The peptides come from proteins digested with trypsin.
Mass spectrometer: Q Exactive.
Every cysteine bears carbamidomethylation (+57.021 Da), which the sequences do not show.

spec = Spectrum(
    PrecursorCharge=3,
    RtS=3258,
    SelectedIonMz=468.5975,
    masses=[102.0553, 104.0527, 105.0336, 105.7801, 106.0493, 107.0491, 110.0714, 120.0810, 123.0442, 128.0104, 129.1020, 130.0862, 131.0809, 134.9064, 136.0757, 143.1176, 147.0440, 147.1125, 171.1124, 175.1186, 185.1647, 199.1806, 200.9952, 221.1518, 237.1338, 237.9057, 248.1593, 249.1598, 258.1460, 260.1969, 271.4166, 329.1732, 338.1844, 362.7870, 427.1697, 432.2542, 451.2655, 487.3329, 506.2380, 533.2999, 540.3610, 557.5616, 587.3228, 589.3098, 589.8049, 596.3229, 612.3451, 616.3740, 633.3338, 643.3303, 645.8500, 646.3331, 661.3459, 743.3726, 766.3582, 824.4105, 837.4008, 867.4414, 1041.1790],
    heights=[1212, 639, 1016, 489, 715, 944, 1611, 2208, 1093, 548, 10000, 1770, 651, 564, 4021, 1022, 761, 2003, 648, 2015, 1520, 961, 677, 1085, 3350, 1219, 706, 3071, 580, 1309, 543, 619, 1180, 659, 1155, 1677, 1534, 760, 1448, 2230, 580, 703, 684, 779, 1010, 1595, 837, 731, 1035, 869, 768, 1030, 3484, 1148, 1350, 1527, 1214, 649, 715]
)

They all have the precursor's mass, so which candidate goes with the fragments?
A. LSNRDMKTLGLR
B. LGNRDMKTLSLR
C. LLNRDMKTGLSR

The answer is LLNRDMKTGLSR, option C. b and y ions matched: 2 for A, 3 for B and 8 for C.

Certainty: 99%
Peak assignments:
y1 +R 175.1186
y4 +GLS 432.2542
y5 +T 533.2999
y10++ 589.3098
y11++ +L 645.8500
b4++ 249.1598
b5 +D 612.3451
b6 +M 743.3726
y5-H2O++ 258.1460
a2 199.1806
Imm-M 104.0527